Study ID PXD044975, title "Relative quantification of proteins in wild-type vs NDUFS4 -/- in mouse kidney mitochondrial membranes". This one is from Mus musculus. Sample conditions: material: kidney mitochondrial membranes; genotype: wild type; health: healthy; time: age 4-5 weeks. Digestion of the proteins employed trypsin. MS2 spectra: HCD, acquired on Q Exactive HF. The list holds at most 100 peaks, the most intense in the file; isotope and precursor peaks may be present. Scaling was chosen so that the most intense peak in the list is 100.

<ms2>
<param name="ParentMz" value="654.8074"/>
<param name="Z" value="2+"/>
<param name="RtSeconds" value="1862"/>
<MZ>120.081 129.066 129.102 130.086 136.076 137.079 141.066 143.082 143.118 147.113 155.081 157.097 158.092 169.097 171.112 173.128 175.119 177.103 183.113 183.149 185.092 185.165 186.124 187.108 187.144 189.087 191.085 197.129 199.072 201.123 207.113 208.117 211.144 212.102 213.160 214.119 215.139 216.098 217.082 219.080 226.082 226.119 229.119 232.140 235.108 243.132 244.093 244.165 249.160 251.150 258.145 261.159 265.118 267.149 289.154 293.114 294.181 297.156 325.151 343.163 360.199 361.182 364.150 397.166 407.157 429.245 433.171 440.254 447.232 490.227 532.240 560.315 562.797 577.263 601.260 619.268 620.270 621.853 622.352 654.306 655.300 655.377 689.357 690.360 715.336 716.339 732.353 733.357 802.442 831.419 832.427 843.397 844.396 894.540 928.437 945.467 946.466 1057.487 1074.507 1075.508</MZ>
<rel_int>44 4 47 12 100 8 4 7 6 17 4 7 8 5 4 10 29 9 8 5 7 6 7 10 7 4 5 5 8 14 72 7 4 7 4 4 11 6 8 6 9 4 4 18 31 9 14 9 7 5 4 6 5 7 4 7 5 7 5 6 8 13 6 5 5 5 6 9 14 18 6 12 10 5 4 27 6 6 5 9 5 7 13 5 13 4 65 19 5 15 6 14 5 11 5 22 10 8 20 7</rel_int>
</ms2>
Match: AYENVLEEEGR - confident, 99%
Chemical formula: C55H85N15O22
Matched intensity: 55%
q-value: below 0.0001
Source protein: PDZK1-interacting protein 1 (Pdzk1ip1, Q9CQH0)
Residues: 98-108
Organism: Mus musculus
Peptide ends: one end was not made by the enzyme
Fragment annotation: 175.119 y1 | 232.140 y2 | 361.182 y3 | 490.227 y4 | 619.268 y5 | 732.353 y6 | 831.419 y7 | 945.467 y8 | 1074.507 y9 | 235.108 b2 | 364.150 b3 | 577.263 b5 | 158.092 y1-NH3 | 601.260 y5-H2O | 928.437 y8-NH3 | 1057.487 y9-NH3 | 207.113 a2 | 185.165 internal VL-CO | 186.124 internal NV-CO | 213.160 internal VL | 214.119 internal NV | 215.139 internal LE-CO | 216.098 internal EN-CO | 226.082 internal EN-H2O | 243.132 internal LE | 244.093 internal EN | 265.118 internal YE-CO | 293.114 internal YE | 325.151 internal ENV-H2O | 343.163 internal ENV | 407.157 internal YEN | 136.076 immonium Y | 137.079 immonium Y+i | 208.117 a2+i | 620.270 y5+i | 733.357 y6+i | 832.427 y7+i | 946.466 y8+i | 1075.508 y9+i